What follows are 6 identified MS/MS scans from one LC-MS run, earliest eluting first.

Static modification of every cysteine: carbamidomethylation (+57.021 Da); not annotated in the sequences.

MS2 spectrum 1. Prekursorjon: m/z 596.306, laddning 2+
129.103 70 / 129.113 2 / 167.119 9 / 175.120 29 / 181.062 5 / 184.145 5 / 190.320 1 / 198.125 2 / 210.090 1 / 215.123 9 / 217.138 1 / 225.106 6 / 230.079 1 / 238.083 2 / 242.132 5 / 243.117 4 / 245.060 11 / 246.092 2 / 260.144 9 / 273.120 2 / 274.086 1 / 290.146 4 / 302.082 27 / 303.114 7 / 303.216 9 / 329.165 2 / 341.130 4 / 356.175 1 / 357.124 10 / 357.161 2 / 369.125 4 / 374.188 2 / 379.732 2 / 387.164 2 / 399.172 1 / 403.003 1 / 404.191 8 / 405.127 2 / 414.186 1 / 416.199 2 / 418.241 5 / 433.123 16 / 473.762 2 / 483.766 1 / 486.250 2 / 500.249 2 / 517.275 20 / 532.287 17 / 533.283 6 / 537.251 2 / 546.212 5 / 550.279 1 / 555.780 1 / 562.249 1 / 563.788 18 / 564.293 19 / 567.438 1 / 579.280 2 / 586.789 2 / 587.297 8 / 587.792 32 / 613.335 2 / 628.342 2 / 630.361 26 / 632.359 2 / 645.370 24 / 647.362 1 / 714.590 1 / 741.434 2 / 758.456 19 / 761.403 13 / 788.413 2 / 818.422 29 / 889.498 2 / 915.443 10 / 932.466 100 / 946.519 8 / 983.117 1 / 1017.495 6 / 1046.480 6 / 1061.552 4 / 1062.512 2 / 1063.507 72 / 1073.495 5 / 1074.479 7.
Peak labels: 175.120 = y1; 290.146 = y2; 404.191 = y3; 517.275 = y4; 630.361 = y5; 761.403 = y6; 818.422 = y7; 932.466 = y8; 1063.507 = y9; 260.144 = b2; 374.188 = b3; 562.249 = b5; 788.413 = b7; 1017.495 = b9; 273.120 = y2-NH3; 387.164 = y3-NH3; 500.249 = y4-NH3; 613.335 = y5-NH3; 915.443 = y8-NH3; 1046.480 = y9-NH3; 242.132 = b2-H2O; 243.117 = b2-NH3; 356.175 = b3-H2O; 357.161 = b3-NH3; 414.186 = b4-NH3; 329.165 = b6-H2O^2; 587.297 = precursor-H2O^2; 587.792 = precursor-NH3^2; 230.079 = internal ND; 246.092 = internal MN; 303.114 = internal MNG; 416.199 = internal NGML; 129.113 = immonium R
Interpretation: KMNGMLLNDR
Certainty: firm, 99%

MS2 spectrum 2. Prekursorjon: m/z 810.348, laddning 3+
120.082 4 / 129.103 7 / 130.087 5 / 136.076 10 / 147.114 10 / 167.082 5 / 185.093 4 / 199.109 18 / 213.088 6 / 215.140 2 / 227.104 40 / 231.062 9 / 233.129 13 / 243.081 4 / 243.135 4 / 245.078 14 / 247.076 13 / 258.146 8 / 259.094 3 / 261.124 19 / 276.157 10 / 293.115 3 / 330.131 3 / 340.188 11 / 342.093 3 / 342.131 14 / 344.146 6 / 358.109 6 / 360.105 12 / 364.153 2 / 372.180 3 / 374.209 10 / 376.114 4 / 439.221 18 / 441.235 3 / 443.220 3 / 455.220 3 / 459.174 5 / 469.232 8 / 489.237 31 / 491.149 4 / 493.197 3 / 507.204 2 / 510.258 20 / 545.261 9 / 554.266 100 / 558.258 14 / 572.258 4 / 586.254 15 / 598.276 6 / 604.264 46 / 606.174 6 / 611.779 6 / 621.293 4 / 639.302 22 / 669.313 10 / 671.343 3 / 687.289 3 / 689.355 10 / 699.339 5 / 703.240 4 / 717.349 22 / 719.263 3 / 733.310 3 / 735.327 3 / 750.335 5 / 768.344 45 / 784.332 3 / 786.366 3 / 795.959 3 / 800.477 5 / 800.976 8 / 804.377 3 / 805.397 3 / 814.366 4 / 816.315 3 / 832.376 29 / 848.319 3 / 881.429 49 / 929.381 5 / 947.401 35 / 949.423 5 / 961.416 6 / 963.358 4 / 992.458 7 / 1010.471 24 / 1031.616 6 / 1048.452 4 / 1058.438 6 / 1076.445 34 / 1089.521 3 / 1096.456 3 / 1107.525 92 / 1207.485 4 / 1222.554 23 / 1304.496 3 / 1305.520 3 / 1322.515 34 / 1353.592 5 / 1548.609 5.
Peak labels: 147.114 = y1; 276.157 = y2; 439.221 = y3; 510.258 = y4; 639.302 = y5; 768.344 = y6; 881.429 = y7; 1010.471 = y8; 1107.525 = y9; 554.266 = y9^2; 1222.554 = y10; 611.779 = y10^2; 1353.592 = y11; 261.124 = b2; 374.209 = b3; 489.237 = b4; 604.264 = b5; 717.349 = b6; 832.376 = b7; 947.401 = b8; 1076.445 = b9; 1207.485 = b10; 1322.515 = b11; 1548.609 = b13; 129.103 = y1-H2O; 130.087 = y1-NH3; 258.146 = y2-H2O; 621.293 = y5-H2O; 750.335 = y6-H2O; 992.458 = y8-H2O; 1089.521 = y9-H2O; 545.261 = y9-H2O^2; 733.310 = y12-NH3^2; 586.254 = b5-H2O; 699.339 = b6-H2O; 814.366 = b7-H2O; 1058.438 = b9-H2O; 1304.496 = b11-H2O; 233.129 = a2; 689.355 = a6; 804.377 = a7; 1048.452 = a9; 185.093 = internal DP-CO; 199.109 = internal PE-CO; 213.088 = internal DP; 215.140 = internal EI-CO; 227.104 = internal PE; 231.062 = internal DD; 243.135 = internal EI; 245.078 = internal DE; 247.076 = internal MD; 259.094 = internal EE; 293.115 = internal YE; 330.131 = internal EEA; 340.188 = internal PEI; 342.093 = internal DDE-H2O; 342.131 = internal DPE; 344.146 = internal LDD; 360.105 = internal DDE; 364.153 = internal EAY; 372.180 = internal EIE; 459.174 = internal DDID; 469.232 = internal PEIE; 491.149 = internal DDEM; 493.197 = internal EEAY; 598.276 = internal PEIEE; 669.313 = internal PEIEEA; 136.076 = immonium Y
Interpretation: PYLDDIDDEMDPEIEEAYEK
Certainty: firm, 99%

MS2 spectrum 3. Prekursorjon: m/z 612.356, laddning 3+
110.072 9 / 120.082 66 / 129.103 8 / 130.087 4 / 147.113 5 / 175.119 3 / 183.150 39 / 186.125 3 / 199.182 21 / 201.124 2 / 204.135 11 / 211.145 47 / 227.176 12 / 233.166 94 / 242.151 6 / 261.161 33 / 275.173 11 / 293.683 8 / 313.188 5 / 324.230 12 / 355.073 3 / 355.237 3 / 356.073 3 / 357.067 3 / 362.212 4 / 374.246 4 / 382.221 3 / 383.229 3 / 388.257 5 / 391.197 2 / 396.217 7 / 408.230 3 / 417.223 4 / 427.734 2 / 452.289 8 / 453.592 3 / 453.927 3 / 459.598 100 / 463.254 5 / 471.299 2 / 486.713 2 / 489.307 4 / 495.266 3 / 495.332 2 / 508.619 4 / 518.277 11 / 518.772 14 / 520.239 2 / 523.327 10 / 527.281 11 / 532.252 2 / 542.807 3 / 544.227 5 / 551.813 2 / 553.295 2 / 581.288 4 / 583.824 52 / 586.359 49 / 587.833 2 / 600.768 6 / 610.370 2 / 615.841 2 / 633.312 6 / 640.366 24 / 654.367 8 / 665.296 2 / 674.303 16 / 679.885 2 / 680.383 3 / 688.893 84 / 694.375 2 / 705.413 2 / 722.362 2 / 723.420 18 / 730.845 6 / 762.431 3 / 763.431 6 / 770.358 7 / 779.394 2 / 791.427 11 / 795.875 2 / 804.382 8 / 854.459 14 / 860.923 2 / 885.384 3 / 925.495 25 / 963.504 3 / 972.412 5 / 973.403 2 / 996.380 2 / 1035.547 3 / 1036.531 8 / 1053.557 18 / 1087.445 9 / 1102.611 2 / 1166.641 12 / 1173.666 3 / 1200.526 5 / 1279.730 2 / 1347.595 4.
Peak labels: 147.113 = y1; 204.135 = y2; 275.173 = y3; 388.257 = y4; 489.307 = y5; 586.359 = y6; 293.683 = y6^2; 723.420 = y7; 362.212 = y7^2; 854.459 = y8; 427.734 = y8^2; 925.495 = y9; 463.254 = y9^2; 1053.557 = y10; 527.281 = y10^2; 1166.641 = y11; 583.824 = y11^2; 1279.730 = y12; 640.366 = y12^2; 688.893 = y13^2; 459.598 = y13^3; 762.431 = y14^2; 508.619 = y14^3; 129.103 = y1-H2O; 130.087 = y1-NH3; 186.125 = y2-H2O; 471.299 = y5-H2O; 705.413 = y7-H2O; 1035.547 = y10-H2O; 1036.531 = y10-NH3; 518.277 = y10-H2O^2; 518.772 = y10-NH3^2; 679.885 = y13-H2O^2; 680.383 = y13-NH3^2; 183.150 = internal PL-CO; 199.182 = internal LI-CO; 211.145 = internal PL; 227.176 = internal LI; 233.166 = internal LF-CO; 242.151 = internal IQ; 261.161 = internal LF; 313.188 = internal IQA; 324.230 = internal PLI; 355.237 = internal LIQ; 383.229 = internal PTLA; 452.289 = internal PLIQ; 523.327 = internal PLIQA; 654.367 = internal PLIQAM; 110.072 = immonium H; 120.082 = immonium F
Interpretation: [Acetyl]-RLFPLIQAMHPTLAGK
Certainty: good, 90%

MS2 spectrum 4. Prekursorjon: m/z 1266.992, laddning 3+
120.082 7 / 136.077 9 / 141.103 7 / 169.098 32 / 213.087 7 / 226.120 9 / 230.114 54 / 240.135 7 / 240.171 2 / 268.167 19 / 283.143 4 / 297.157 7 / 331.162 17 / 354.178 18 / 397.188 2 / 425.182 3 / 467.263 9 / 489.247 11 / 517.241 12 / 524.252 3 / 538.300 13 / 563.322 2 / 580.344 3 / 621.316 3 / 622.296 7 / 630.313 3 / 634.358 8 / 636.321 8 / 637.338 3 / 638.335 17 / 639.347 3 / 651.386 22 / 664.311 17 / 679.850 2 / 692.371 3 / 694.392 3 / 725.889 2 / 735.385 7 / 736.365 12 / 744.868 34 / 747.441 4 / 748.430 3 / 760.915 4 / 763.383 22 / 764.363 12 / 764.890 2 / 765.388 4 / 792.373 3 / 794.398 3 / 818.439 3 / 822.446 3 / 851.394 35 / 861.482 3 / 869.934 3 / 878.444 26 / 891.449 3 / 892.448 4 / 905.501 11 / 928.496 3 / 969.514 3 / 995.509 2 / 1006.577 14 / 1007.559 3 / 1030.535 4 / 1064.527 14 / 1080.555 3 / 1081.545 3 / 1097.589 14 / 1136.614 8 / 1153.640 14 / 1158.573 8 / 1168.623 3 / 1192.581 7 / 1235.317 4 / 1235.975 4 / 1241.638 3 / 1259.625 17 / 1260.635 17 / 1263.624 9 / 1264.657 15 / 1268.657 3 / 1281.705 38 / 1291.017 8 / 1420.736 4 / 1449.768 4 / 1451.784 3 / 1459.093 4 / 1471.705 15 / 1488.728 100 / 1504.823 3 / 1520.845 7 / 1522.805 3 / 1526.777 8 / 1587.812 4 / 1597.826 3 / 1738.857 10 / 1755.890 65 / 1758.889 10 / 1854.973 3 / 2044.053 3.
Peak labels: 230.114 = y2; 331.162 = y3; 851.394 = y7; 1064.527 = y9; 1192.581 = y10; 1263.624 = y11; 1488.728 = y13; 744.868 = y13^2; 1587.812 = y14; 794.398 = y14^2; 1755.890 = y16; 878.444 = y16^2; 1854.973 = y17; 1259.625 = y24^2; 467.263 = b5; 538.300 = b6; 651.386 = b7; 1006.577 = b10; 1153.640 = b11; 1281.705 = b12; 1449.768 = b14; 1520.845 = b15; 2044.053 = b20; 213.087 = y2-NH3; 524.252 = y9-NH3^2; 1471.705 = y13-NH3; 736.365 = y13-NH3^2; 1738.857 = y16-NH3; 869.934 = y16-NH3^2; 634.358 = b7-NH3; 747.441 = b8-NH3; 861.482 = b9-NH3; 1136.614 = b11-NH3; 1264.657 = b12-NH3; 141.103 = internal PA-CO; 169.098 = internal PA; 226.120 = internal QP; 240.135 = internal PAA; 268.167 = internal VPA; 283.143 = internal PAN; 297.157 = internal QPA; 354.178 = internal PANA; 425.182 = internal GGYF; 517.241 = internal PAAGGY; 580.344 = internal PANAIL; 638.335 = internal PQAQGR; 120.082 = immonium F; 136.077 = immonium Y
Interpretation: ALPANAILNQFQPAAGGYFVPAVPQAQGRPPYYTPN
Certainty: firm, 99%

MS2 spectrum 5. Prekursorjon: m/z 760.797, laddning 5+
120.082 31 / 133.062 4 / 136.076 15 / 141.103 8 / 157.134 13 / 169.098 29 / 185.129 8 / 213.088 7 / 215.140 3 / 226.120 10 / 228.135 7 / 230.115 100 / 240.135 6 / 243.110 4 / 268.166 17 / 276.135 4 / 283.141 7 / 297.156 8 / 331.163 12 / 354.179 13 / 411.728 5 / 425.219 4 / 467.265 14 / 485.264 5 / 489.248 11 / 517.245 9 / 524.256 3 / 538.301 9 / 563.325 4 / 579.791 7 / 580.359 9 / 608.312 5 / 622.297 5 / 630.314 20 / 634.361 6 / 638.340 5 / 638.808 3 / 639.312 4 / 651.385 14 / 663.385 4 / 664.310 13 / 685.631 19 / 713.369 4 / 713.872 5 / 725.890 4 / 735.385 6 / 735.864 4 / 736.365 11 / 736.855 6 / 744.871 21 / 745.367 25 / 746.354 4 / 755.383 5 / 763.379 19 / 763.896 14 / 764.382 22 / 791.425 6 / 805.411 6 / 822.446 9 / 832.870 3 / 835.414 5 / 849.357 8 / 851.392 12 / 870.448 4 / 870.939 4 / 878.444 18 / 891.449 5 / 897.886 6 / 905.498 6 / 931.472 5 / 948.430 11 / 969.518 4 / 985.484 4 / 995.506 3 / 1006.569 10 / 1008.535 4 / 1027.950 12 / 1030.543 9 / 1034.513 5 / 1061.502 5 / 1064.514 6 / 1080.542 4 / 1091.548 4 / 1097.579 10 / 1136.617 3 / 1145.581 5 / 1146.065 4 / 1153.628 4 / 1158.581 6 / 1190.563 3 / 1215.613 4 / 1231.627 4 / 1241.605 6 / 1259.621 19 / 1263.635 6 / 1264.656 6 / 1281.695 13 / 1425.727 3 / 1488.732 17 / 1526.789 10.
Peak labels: 133.062 = y1; 230.115 = y2; 331.163 = y3; 851.392 = y7; 1064.514 = y9; 1263.635 = y11; 1488.732 = y13; 744.871 = y13^2; 878.444 = y16^2; 1259.621 = y24^2; 185.129 = b2; 467.265 = b5; 538.301 = b6; 651.385 = b7; 1006.569 = b10; 1153.628 = b11; 1281.695 = b12; 213.088 = y2-NH3; 524.256 = y9-NH3^2; 735.864 = y13-H2O^2; 736.365 = y13-NH3^2; 634.361 = b7-NH3; 1136.617 = b11-NH3; 1264.656 = b12-NH3; 157.134 = a2; 141.103 = internal PA-CO; 169.098 = internal PA; 226.120 = internal QP; 228.135 = internal LN; 240.135 = internal PAA; 243.110 = internal NQ; 268.166 = internal VPA; 276.135 = internal QF; 283.141 = internal PAN; 297.156 = internal QPA; 354.179 = internal PANA; 425.219 = internal PQAQ; 517.245 = internal PAAGGY; 638.340 = internal PQAQGR; 120.082 = immonium F; 136.076 = immonium Y; 745.367 = y13^2 iso1
Interpretation: ALPANAILNQFQPAAGGYFVPAVPQAQGRPPYYTPN picked at isotope +1
Certainty: good, 90%

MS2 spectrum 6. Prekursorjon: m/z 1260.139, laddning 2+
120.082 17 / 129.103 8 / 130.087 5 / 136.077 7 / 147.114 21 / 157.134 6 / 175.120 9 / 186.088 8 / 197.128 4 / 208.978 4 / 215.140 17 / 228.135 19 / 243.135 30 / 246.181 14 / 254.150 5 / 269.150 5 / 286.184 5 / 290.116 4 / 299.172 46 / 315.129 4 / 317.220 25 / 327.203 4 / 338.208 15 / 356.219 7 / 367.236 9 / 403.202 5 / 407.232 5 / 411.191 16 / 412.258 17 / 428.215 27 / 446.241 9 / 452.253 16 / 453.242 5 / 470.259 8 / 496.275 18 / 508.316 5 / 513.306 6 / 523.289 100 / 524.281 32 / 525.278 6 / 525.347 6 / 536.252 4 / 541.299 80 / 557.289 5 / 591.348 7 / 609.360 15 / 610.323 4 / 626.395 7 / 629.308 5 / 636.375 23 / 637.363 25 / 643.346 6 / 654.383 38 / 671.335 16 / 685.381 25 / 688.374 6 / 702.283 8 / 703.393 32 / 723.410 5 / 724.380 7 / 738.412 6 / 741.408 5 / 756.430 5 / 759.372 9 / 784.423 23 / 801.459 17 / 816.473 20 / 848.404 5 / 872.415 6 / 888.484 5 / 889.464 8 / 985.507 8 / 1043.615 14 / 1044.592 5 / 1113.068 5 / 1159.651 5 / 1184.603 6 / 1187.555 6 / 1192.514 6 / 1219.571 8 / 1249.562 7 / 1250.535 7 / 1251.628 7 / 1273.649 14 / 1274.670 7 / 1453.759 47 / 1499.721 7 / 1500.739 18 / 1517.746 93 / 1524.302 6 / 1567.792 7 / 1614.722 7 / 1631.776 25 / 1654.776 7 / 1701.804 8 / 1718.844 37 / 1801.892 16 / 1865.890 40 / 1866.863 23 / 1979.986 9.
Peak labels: 1043.615 = y9; 1517.746 = y13; 1718.844 = y15; 1865.890 = y16; 243.135 = b2; 356.219 = b3; 470.259 = b4; 541.299 = b5; 654.383 = b6; 801.459 = b7; 888.484 = b8; 1500.739 = y13-NH3; 1701.804 = y15-NH3; 338.208 = b3-H2O; 452.253 = b4-H2O; 453.242 = b4-NH3; 523.289 = b5-H2O; 524.281 = b5-NH3; 636.375 = b6-H2O; 637.363 = b6-NH3; 784.423 = b7-NH3; 985.507 = b9-NH3; 215.140 = a2; 513.306 = a5; 1251.628 = precursor-NH3^2; 186.088 = internal NA; 228.135 = internal LN; 299.172 = internal LNA; 412.258 = internal LLNA; 446.241 = internal NALF; 120.082 = immonium F
Interpretation: ELLNALFSNPM[Oxidation]DDNLICAVKLL
Certainty: good, 90%

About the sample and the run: Organism: Homo sapiens. Acquired with HCD fragmentation.